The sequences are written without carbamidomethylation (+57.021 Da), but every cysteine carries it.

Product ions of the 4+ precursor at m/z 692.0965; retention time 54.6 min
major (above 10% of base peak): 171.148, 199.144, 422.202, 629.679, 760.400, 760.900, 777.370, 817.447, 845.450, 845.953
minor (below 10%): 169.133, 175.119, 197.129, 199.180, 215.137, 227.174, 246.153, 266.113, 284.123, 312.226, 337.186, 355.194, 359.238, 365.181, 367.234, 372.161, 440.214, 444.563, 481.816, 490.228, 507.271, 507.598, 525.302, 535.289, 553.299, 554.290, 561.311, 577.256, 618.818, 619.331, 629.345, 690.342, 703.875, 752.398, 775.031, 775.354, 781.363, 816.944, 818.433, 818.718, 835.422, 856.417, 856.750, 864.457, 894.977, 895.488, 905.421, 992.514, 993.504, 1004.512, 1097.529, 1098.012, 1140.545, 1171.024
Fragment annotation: 171.148 a2 | 175.119 y1 | 199.144 b2 | 246.153 y2 | 312.226 b3 | 440.214 internal PDVQ | 490.228 y4 | 577.256 y5 | 690.342 y6 | 777.370 y7 | 817.447 a8 | 818.718 y22+++ | 845.450 b8 | 856.417 y23+++ | 856.750 y23+++ M+1 | 905.421 y8 | 1004.512 y9 | 1097.529 y20++ | 1171.024 y21++
Match: VVLLM[Oxidation]TDGIDHPKNPDVQSISEDAR - 99%
Mods: oxidation on M5
Precursor mass error: -4.8 ppm
Matched intensity: 26%
Source protein: Collagen alpha-1(XXVIII) chain (COL28A1, Q2UY09)
Residues: 155-179
Observed mass: 2764.357 Da

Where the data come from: Species: Homo sapiens. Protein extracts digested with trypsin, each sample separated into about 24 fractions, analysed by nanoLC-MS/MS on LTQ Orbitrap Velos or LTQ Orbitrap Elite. Peptides were produced with trypsin as the protease. The fragments were produced by HCD.